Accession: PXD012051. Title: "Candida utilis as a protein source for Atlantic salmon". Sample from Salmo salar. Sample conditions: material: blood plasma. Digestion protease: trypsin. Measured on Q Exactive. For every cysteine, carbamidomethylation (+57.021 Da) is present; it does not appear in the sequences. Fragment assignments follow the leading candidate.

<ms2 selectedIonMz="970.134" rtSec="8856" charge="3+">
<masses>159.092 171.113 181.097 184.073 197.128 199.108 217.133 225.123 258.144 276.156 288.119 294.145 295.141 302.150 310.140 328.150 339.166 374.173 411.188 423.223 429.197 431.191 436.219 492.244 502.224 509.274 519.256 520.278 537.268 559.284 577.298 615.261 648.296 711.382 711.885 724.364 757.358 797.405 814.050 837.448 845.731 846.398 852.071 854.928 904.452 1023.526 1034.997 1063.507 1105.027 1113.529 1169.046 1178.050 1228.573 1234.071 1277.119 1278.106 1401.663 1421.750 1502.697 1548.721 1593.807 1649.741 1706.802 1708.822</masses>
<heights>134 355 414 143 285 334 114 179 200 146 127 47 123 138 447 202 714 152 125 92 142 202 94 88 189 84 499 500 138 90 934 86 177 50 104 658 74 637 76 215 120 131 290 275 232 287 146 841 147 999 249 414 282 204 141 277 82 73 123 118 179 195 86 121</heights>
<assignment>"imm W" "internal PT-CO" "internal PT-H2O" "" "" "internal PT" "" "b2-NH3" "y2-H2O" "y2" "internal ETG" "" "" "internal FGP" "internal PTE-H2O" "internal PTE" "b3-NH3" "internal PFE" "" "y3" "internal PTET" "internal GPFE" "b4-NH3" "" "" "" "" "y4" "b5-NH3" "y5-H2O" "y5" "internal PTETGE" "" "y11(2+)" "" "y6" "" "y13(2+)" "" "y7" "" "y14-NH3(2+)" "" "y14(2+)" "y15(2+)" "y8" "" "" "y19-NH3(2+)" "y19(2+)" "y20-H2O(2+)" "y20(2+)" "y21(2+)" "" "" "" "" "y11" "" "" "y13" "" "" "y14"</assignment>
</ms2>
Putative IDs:
  QLNPTETGEMVDGDRLEWLFGPFEK: secure, 99%
Modifications: none
Chemical formula: C130H194N32O42S
Calculated mass: 2907.3749 Da
Share of listed intensity explained: 69%
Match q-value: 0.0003
Protein match: Plasma protease C1 inhibitor (LOC106602690, A0A1S3RGH0)
Organism: Salmo salar
Precursor neutral mass: 2907.380 Da